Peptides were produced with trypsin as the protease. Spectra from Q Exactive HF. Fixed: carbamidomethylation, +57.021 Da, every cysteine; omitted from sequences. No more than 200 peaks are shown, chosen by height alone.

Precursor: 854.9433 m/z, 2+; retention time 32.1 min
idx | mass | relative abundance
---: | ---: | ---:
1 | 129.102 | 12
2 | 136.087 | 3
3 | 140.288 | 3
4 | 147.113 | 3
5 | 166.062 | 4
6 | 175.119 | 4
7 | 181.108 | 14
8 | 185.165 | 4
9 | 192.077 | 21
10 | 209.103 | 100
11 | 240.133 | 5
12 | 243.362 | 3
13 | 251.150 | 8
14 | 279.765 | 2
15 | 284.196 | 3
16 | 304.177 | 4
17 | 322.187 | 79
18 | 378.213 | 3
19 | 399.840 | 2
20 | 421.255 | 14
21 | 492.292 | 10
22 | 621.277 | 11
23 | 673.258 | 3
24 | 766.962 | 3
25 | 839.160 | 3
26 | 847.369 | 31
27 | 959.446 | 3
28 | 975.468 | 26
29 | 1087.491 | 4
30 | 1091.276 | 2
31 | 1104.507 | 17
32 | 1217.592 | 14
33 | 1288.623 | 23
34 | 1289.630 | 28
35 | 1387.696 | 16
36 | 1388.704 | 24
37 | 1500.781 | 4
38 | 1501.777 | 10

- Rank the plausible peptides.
  AHLVAIEKPECTGQR
Est. probability: 0.99

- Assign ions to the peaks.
  175.119 y1; 181.108 a2; 209.103 b2; 251.150 internal-HL; 284.196 internal-LVA; 304.177 b3-H2O; 322.187 b3; 421.255 b4; 492.292 b5; 621.277 y5; 673.258 internal-PECTGQ; 847.369 y7; 975.468 y8; 1087.491 y9-NH3; 1104.507 y9; 1217.592 y10; 1288.623 y11; 1289.630 y11 M+1; 1387.696 y12; 1388.704 b13-H2O; 1500.781 y13

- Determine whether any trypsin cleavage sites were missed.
  None were missed.

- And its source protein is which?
  NADPH-dependent aldehyde reductase ARI1 (ARI1, P53111), residues 252 to 266.